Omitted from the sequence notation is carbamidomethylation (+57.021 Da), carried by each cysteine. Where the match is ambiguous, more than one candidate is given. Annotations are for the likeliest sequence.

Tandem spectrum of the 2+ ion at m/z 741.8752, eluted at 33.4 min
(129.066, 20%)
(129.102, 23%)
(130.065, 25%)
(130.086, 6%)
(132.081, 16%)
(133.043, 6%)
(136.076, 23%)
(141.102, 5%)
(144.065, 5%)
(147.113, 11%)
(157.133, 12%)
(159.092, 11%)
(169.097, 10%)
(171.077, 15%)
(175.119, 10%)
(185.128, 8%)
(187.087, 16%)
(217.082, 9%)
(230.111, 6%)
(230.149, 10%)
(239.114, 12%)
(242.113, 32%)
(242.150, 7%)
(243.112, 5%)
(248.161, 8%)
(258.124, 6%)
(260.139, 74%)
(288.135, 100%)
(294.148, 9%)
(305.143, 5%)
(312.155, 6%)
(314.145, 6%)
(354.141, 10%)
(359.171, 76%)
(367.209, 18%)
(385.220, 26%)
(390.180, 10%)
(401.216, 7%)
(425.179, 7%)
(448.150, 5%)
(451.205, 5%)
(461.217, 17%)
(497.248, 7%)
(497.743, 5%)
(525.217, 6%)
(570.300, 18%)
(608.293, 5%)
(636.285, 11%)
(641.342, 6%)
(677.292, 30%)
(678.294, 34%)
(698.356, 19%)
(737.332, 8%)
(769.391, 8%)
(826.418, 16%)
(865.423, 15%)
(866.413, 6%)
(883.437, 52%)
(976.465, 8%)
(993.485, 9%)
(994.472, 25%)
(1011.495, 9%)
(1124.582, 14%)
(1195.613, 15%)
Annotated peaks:
| m/z | ion |
|---|---|
| 147.113 | y1 |
| 248.161 | y2 |
| 385.220 | y3 |
| 570.300 | y5 |
| 641.342 | y6 |
| 698.356 | y7 |
| 769.391 | y8 |
| 826.418 | y9 |
| 883.437 | y10 |
| 1011.495 | y11 |
| 1124.582 | y12 |
| 1195.613 | y13 |
| 288.135 | b2 |
| 359.171 | b3 |
| 129.102 | y1-H2O |
| 130.086 | y1-NH3 |
| 230.149 | y2-H2O |
| 367.209 | y3-H2O |
| 865.423 | y10-H2O |
| 866.413 | y10-NH3 |
| 993.485 | y11-H2O |
| 994.472 | y11-NH3 |
| 497.248 | y11-H2O²⁺ |
| 497.743 | y11-NH3²⁺ |
| 260.139 | a2 |
| 129.066 | internal GA |
| 157.133 | internal AL-CO |
| 185.128 | internal AL |
| 239.114 | internal HT |
| 242.150 | internal LQ |
| 258.124 | internal WA |
| 314.145 | internal QGGA |
| 159.092 | immonium W |
Potential peptides: {"TWALQGGAGAGQHTK": "99%"}
Mods: none
Theoretical neutral mass: 1481.7375 Da
Error: -1.1 ppm
Explained intensity: 64%
Backbone bonds with an ion: 12 of 14
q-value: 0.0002
Protein's organism: Treponema denticola
Observed mass: 1481.736 Da

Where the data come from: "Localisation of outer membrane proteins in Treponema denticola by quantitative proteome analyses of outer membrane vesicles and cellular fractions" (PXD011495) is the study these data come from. Source organism: Treponema denticola ATCC 35405. SDS-PAGE for 6 min, in-gel trypsin digestion, Orbitrap (Q Exactive) LC-MS/MS, label-free quantification with MaxQuant. Sample conditions: strain: ATCC 35405. The peptides come from proteins digested with trypsin. Spectrometer: Q Exactive.